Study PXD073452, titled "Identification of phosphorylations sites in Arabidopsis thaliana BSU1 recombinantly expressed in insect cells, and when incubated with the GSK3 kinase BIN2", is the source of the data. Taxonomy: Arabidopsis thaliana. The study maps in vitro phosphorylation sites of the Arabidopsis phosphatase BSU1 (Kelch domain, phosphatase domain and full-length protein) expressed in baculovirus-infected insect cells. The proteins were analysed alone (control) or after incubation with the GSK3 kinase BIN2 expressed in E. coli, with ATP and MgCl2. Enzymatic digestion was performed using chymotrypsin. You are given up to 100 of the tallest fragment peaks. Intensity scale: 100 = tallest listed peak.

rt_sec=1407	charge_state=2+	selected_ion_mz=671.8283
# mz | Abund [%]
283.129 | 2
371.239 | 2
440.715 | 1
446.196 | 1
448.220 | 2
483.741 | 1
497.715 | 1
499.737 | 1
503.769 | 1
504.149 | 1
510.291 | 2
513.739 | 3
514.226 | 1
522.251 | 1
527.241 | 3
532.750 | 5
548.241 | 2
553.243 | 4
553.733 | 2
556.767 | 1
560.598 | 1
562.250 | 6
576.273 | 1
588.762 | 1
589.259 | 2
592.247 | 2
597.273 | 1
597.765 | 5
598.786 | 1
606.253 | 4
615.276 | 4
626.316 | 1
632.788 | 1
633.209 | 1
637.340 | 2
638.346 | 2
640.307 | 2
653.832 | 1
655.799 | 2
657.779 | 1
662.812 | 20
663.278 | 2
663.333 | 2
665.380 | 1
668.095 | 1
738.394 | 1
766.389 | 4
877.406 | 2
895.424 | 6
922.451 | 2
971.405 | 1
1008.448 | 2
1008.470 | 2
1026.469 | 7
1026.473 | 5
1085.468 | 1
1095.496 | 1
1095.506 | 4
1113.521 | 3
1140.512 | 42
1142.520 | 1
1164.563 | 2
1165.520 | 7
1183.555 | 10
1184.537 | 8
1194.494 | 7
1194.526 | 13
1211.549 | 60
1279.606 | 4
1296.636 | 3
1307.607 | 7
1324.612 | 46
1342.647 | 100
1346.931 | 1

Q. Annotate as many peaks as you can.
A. 448.220: y4 | 371.239: b3 | 637.340: b5 | 766.389: b6 | 895.424: b7 | 1026.469: b8 | 513.739: b8++ | 1140.512: b9 | 1211.549: b10 | 877.406: b7-H2O | 1008.448: b8-H2O | 562.250: b9-NH3++ | 1194.526: b10-NH3 | 597.273: b10-H2O++ | 597.765: b10-NH3++ | 738.394: a6 | 1183.555: a10 | 662.812: prec-H2O++ | 1342.647: prec

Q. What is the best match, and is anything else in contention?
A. KKNHEEEMNAL [high, 99%]

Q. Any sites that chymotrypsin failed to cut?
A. Count: 0.

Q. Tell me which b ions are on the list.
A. b3, b5, b6, b7, b8, b9 and b10.

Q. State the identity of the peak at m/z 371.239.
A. m/z: 371.239 | Ion: b3 | Description: the first 3 residues (KKN), charge 1+

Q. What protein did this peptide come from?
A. Keratin, type I cytoskeletal 14 (KRT14, P02533, Homo sapiens), residues 250 to 260; number of other genes with the same peptide: 1.